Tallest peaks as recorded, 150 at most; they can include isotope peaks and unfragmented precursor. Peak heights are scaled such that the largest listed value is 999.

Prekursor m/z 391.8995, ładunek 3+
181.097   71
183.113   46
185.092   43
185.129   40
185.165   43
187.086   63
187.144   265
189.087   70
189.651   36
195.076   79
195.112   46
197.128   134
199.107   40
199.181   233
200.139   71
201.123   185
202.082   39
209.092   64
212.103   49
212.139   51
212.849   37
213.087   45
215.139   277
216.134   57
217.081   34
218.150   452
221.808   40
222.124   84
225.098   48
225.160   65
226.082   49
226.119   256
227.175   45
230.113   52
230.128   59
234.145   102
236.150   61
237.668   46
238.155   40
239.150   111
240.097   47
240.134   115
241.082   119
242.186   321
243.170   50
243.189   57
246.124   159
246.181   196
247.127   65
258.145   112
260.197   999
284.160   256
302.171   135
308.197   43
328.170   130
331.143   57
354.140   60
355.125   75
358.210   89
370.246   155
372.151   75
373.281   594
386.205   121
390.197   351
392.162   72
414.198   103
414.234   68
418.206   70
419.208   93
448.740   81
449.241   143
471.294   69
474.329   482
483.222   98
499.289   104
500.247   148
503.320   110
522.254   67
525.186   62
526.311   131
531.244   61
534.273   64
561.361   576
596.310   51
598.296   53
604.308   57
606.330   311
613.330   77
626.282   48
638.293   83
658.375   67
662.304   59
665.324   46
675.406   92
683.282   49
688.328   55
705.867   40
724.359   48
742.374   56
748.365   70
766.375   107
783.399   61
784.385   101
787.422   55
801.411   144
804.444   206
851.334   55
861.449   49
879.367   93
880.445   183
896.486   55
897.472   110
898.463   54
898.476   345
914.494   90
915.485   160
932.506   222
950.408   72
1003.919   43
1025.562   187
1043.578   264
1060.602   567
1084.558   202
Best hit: LKQENSTLLK
Posterior probability: 0.99
Close rivals: none close
Modifications: none
Formula: C51H92N14O17
Matched intensity: 51%
Bonds covered: 8 of 9
Protein match: DNA-directed RNA polymerase III subunit RPC3 (RPC82, P32349)
Protein positions: 595-604
Neutral mass: 1172.677 Da
Order not fixed by the main ion series: L9-K10
Assigned peaks:
y2	260.20
y3	373.28
y5	561.36
y9	1060.60
y4	474.33
b2	242.19
int. TL	215.14
y3^2+	187.14
y9-NH3	1043.58
int. STL-H2O	284.16
int. LL-CO	199.18
y8	932.51
y7	804.44
y8-NH3	915.49
b3	370.25
int. KQEN	500.25
b7	801.41
b8-NH3^2+	449.24
int. STL	302.17
int. TL-H2O	197.13
int. KQE	386.21
b8-NH3	897.47
b4	499.29
b7-NH3	784.39
y6	675.41
b8	914.49
b5	613.33
int. QEN	372.15
int. ST	189.09
a4	471.29
y6-NH3	658.38
b2-NH3	225.16
b7-H2O	783.40
int. QEN-H2O	354.14
b2 isotope	243.19
b8-H2O	896.49
y7-NH3	787.42
b5-NH3	596.31
y2-NH3	243.17
y4^2+	237.67
int. LL	227.18
int. NS	202.08

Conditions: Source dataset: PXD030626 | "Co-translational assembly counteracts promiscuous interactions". Organism: Saccharomyces cerevisiae. Sample conditions: material: affinity pull-down eluate. Protease used: trypsin. Which instrument? Orbitrap Fusion Lumos. Fragment peaks have been charge-reduced to 1+ wherever their charge could be determined.